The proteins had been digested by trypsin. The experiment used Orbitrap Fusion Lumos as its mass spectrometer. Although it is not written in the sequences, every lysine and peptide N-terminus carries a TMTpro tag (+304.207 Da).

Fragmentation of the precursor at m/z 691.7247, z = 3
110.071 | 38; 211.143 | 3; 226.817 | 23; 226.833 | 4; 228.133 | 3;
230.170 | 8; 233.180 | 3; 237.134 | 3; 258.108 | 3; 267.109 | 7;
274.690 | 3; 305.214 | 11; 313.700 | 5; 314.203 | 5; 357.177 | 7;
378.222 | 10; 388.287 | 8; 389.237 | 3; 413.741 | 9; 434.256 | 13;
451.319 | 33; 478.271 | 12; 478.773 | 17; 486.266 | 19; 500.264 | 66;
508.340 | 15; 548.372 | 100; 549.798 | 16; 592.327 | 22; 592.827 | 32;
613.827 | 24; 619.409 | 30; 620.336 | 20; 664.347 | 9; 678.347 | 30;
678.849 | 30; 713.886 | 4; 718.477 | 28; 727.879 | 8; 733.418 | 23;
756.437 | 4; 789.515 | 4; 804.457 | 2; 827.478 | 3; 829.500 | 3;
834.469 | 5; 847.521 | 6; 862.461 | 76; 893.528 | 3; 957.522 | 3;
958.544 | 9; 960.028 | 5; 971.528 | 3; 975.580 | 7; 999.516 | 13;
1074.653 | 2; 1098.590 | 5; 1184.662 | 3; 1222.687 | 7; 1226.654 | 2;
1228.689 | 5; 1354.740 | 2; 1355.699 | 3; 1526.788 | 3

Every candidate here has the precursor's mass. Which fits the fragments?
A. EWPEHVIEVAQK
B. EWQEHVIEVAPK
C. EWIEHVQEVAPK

Result: C, EWIEHVQEVAPK. Matching b and y ions: 3 for A, 13 for B and 21 for C.

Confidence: 99%
Peak annotations: imm. H (110.07), internal VQ (228.13), internal HV (237.13), internal QE (258.11), internal EH (267.11), y2++ (274.69), intact tag (305.21), internal VQE (357.18), b1 (434.26), y1 (451.32), b5++ (500.26), y2 (548.37), b6++ (549.80), b7++ (613.83), y3 (619.41), b2 (620.34), b8++ (678.35), b8++ isotope (678.85), y4 (718.48), b9++ (727.88), b3 (733.42), y5-H2O (829.50), a4 (834.47), y5 (847.52), b4 (862.46), y6-NH3 (958.54), a5 (971.53), y6 (975.58), b5 (999.52), y7 (1074.65), b6 (1098.59), b7 (1226.65), b8 (1355.70)